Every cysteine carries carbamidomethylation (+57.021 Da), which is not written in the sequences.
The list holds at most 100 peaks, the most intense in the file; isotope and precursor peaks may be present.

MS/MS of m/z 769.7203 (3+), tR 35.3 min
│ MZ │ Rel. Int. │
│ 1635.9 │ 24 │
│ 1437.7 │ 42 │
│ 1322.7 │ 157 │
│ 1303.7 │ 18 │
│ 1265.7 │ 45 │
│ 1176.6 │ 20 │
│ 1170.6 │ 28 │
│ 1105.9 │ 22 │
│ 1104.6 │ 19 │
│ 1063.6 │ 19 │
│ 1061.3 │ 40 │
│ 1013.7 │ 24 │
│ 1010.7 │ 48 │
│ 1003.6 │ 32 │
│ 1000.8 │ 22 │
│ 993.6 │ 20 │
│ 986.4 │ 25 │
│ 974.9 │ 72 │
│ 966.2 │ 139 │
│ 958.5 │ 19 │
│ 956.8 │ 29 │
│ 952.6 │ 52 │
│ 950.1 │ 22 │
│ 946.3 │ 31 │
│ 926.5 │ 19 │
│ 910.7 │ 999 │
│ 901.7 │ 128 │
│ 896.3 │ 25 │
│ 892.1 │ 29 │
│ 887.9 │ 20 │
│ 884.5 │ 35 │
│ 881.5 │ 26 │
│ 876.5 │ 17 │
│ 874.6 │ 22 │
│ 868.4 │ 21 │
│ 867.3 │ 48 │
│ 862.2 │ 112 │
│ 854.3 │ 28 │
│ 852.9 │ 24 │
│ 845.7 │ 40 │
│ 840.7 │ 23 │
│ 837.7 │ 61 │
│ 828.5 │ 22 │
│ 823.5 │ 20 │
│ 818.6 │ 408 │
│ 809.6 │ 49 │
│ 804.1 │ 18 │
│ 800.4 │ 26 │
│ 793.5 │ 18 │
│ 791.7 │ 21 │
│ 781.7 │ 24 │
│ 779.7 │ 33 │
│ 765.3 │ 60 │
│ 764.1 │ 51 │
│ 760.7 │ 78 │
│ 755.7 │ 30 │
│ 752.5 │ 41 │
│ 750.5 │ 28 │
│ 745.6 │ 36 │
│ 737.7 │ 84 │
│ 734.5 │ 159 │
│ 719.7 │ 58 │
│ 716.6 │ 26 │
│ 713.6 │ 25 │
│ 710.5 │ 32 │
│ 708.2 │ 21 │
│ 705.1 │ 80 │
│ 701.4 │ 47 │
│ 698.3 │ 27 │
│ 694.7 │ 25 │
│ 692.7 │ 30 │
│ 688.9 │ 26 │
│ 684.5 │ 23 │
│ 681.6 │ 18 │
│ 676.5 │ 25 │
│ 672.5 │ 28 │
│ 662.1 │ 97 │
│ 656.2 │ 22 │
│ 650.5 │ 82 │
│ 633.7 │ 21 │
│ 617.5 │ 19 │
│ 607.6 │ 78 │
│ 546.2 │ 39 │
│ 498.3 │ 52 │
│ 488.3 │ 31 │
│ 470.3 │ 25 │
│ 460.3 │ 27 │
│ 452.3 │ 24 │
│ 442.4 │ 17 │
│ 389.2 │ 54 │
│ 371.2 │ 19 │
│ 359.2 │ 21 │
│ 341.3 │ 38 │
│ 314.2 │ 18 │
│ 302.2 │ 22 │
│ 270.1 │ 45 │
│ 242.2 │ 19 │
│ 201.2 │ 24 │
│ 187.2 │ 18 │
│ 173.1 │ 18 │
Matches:
1. VSTAEPSPTDGPSESSKPVGHIK (99%)
Calculated mass: 2306.1390 Da
Mass error: +0.0 ppm
Matched intensity: 50%
Neutral mass: 2306.139 Da
Ions assigned: [(187.2, "b2"), (341.3, "b4-H2O"), (359.2, "b4"), (470.3, "b5-H2O"), (488.3, "b5"), (650.5, "y6"), (662.1, "y13²⁺"), (672.5, "b7"), (719.7, "y14²⁺"), (818.6, "y16²⁺"), (862.2, "y17²⁺"), (901.7, "y18-H2O²⁺"), (910.7, "y18²⁺"), (952.6, "y9"), (966.2, "y19-H2O²⁺"), (1010.7, "y20²⁺"), (1061.3, "y21²⁺"), (1265.7, "y12"), (1322.7, "y13"), (1437.7, "y14"), (1635.9, "y16")]

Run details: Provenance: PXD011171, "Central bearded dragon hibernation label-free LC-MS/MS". The sample comes from Pogona vitticeps. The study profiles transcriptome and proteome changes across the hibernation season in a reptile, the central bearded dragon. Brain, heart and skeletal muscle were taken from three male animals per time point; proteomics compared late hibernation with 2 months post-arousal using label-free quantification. The protease used was trypsin. Source instrument: Orbitrap Fusion Lumos. Fragment m/z values are accurate only to about 0.5.